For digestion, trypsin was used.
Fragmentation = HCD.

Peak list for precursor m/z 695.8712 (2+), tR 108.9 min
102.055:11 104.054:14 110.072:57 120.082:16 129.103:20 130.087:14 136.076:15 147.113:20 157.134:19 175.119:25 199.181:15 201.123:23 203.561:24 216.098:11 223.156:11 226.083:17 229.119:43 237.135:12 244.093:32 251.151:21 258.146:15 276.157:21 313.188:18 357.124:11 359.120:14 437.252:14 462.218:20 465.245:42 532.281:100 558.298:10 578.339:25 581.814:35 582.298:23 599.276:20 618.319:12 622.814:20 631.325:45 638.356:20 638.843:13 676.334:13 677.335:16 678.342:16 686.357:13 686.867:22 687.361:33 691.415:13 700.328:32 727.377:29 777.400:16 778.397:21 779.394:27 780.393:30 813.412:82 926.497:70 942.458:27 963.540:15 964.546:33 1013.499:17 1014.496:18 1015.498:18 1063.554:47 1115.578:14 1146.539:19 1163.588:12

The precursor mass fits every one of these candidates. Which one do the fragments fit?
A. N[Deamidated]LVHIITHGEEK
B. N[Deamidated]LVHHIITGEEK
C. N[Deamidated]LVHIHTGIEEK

A (N[Deamidated]LVHIITHGEEK). For the b and y ions, the match counts are 18 for A, 13 for B and 14 for C.

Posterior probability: 99%
Peak identities: 102.055 imm E, 110.072 imm H, 129.103 y1-H2O, 130.087 y1-NH3, 147.113 y1, 201.123 a2, 223.156 HI-CO internal, 229.119 b2, 237.135 VH internal, 251.151 HI internal, 258.146 y2-H2O, 276.157 y2, 437.252 a4, 462.218 y4, 465.245 b4, 532.281 y9++, 558.298 b10++, 578.339 b5, 581.814 y10++, 599.276 y5, 622.814 b11++, 638.356 y11++, 686.867 precursor-H2O++, 687.361 precursor-NH3++, 691.415 b6, 700.328 y6, 813.412 y7, 926.497 y8, 1063.554 y9, 1115.578 b10